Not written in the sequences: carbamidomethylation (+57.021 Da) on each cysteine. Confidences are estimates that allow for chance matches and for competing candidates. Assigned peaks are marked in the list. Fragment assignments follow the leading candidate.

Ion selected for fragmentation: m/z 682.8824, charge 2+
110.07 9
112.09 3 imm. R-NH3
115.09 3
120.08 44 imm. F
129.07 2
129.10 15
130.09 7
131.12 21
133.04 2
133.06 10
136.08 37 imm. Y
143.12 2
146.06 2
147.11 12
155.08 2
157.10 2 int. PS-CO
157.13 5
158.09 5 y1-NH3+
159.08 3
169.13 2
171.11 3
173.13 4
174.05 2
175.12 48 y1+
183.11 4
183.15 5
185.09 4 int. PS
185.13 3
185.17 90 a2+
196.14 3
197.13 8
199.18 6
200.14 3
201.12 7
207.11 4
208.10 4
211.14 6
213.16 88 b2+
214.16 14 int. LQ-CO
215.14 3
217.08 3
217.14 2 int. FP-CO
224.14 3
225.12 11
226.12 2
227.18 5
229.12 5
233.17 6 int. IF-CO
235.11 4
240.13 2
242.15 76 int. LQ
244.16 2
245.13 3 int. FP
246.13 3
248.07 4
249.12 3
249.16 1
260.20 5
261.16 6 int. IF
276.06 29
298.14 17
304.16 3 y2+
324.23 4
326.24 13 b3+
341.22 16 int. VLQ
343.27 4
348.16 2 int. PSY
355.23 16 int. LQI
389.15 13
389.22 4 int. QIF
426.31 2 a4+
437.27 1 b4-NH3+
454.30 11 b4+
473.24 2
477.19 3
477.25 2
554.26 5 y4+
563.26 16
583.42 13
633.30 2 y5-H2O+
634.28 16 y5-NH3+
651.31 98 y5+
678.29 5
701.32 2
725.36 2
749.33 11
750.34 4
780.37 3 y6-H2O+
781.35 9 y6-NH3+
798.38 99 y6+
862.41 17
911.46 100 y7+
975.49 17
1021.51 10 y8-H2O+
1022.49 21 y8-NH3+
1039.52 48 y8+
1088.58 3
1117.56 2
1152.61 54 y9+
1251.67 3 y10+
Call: IVLQIFPSYER (very high)
Modified residues: none; Monoisotopic mass: 1363.7500 Da; Error: +0.2 ppm; Bonds covered: 9 of 10; Cleavage: one end was not made by the enzyme; Residues whose order the peaks leave open: S8-Y9

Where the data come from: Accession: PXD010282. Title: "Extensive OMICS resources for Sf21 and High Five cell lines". Organisms in this study: Spodoptera frugiperda and Trichoplusia ni. Protein digestion was performed with trypsin. Note that fragments of known charge are reported as if singly charged.